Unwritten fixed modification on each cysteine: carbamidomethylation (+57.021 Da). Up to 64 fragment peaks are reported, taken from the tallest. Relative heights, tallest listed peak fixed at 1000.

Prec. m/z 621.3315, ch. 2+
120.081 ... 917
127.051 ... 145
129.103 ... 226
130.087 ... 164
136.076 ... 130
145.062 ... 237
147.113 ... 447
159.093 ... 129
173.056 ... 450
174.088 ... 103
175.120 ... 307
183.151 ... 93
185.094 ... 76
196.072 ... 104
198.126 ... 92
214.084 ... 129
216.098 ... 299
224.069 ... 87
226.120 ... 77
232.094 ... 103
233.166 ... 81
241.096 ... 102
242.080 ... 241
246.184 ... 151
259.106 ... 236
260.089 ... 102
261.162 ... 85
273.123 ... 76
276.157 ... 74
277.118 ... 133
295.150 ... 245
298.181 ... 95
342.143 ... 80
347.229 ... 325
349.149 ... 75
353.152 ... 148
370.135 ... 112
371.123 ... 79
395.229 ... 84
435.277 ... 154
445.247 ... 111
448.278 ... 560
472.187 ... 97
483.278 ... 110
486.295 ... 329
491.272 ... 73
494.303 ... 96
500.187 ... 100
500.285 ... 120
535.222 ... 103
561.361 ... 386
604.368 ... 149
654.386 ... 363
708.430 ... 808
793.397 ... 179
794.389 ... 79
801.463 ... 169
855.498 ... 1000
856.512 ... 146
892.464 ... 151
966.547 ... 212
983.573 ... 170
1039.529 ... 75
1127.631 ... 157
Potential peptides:
1) NGSQFFITTVK, probability 99%
Elemental formula: C57H88N14O17
Matched intensity: 58%
Bond coverage: 9 of 10
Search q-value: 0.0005
Organism: Homo sapiens
Neutral mass: 1240.648 Da
Peptide ends: one end was not made by the enzyme
Residues whose order the peaks leave open: G2-S3
Peaks accounted for: y1 = 147.113 | y2 = 246.184 | y3 = 347.229 | y4 = 448.278 | y5 = 561.361 | y6 = 708.430 | y7 = 855.498 | y8 = 983.573 | y10 = 1127.631 | b3 = 259.106 | b7 = 794.389 | y1-H2O = 129.103 | y1-NH3 = 130.087 | y8-NH3 = 966.547 | y8-H2O^2 = 483.278 | b3-H2O = 241.096 | b3-NH3 = 242.080 | b4-NH3 = 370.135 | internal GS-H2O = 127.051 | internal GS = 145.062 | internal SQ = 216.098 | internal FI-CO = 233.166 | internal FI = 261.162 | internal GSQ = 273.123 | imm F = 120.081

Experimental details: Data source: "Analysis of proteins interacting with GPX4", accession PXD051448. The sample was taken from Homo sapiens. Cleaved with trypsin. MS2 spectra: HCD, acquired on LTQ Orbitrap.